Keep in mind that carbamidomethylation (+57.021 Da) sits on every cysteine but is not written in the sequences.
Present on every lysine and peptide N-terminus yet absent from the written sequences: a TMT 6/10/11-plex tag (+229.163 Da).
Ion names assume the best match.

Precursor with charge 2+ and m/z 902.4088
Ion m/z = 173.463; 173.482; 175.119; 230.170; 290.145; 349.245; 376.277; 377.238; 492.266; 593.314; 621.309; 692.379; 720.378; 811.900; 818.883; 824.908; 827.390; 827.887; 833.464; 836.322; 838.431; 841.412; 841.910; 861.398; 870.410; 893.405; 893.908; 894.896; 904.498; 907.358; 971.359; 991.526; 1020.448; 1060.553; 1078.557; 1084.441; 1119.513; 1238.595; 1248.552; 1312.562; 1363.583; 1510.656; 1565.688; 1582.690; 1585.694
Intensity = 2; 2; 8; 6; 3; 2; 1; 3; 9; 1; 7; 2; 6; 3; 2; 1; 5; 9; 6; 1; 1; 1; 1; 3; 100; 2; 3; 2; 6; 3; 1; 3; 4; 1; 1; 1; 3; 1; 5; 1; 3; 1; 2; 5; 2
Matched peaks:
175.119 → y1
230.170 → whole tag
290.145 → y2
349.245 → a1
377.238 → b1
492.266 → b2
593.314 → a3
621.309 → b3
692.379 → a4
720.378 → b4
833.464 → b5
836.322 → y7-CH4SO
870.410 → parent-CH4SO++
893.405 → parent-H2O++
893.908 → parent-NH3++
904.498 → b6
907.358 → y8-CH4SO
971.359 → y8
991.526 → b7
1020.448 → y9-CH4SO
1060.553 → b8-H2O
1078.557 → b8
1084.441 → y9
1119.513 → y10-CH4SO
1238.595 → b9
1248.552 → y11-CH4SO
1312.562 → y11
1363.583 → y12-CH4SO
Candidate: FDEVLASSCM[Oxidation]EDR
Posterior probability: 99%
Mods: oxidation on M10; Formula: C71[13C]4H119N18[15N]O28S2; Share of listed intensity explained: 81%; Cleavages seen: 11 of 12; Precursor neutral mass: 1802.803 Da

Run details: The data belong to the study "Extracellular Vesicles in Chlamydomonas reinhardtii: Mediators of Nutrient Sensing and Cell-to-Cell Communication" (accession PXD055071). The sample under study is from Chlamydomonas reinhardtii. Sample conditions: material: extracellular vesicles from culture medium. The proteins had been digested by trypsin. Note that the data were acquired on Orbitrap Fusion with HCD fragmentation.